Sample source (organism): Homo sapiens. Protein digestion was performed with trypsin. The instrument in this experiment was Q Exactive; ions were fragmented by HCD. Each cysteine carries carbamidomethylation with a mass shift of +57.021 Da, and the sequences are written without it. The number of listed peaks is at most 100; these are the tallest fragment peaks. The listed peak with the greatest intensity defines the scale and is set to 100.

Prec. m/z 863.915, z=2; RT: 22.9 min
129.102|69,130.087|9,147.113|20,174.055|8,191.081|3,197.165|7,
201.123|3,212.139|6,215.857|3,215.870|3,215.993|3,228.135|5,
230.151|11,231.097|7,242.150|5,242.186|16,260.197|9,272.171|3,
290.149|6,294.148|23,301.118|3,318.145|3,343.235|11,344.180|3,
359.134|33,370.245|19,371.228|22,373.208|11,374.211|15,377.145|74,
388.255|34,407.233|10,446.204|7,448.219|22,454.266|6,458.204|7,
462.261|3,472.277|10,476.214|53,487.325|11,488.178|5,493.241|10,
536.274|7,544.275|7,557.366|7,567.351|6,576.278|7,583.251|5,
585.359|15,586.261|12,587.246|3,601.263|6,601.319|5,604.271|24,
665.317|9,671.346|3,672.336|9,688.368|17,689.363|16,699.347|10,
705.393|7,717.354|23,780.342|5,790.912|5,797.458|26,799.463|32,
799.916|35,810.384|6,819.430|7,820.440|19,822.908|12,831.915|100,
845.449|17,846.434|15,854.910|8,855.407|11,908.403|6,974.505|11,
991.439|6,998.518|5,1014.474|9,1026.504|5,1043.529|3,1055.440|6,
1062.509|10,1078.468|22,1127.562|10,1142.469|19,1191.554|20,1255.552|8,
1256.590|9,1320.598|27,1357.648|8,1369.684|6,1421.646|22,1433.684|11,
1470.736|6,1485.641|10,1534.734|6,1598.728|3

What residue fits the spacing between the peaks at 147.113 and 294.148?
The separation is 147.035, consistent with methionine (M) with oxidation at residue mass 147.035.

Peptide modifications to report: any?
Yes, the peptide has oxidation on M7 and oxidation on M13.

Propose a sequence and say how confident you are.
KLTELSM(ox)QDEELM(ox)K
P(correct): 99%

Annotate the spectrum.
parent-CH4SO^2 831.915, y1-H2O 129.102, internal LSM(ox)Q 476.214, b11 1320.598, y2 294.148, y9-CH4SO 1078.468, y12-CH4SO 1421.646, y1 147.113, b10 1191.554, y9 1142.469, b2 242.186, b5 585.359, parent-NH3^2 855.407, y2-CH4SO 230.151, b3 343.235, b12 1433.684, b10-CH4SO 1127.562, y3 407.233, y12 1485.641, b9 1062.509, b4 472.277, y1-NH3 130.087, y5 665.317, parent-H2O^2 854.910, y10 1255.552, y4 536.274, a5 557.366, b7 819.430, y13-CH4SO 1534.734, b4-H2O 454.266, b5-H2O 567.351, b12-CH4SO 1369.684, y8 1055.440, y8-CH4SO 991.439, y7 908.403, b9-CH4SO 998.518, y5-CH4SO 601.319, y6 780.342, internal LTE 344.180, y13 1598.728

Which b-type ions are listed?
b2, b3, b4, b5, b7, b9, b10, b11 and b12.

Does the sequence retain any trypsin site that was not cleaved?
missed=1; after K1.

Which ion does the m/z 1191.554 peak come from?
m/z 1191.554 is labelled b10, which refers to the first 10 residues (KLTELSMQDE), charge 1+.

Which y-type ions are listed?
y1, y2, y3, y4, y5, y6, y7, y8, y9, y10, y12 and y13.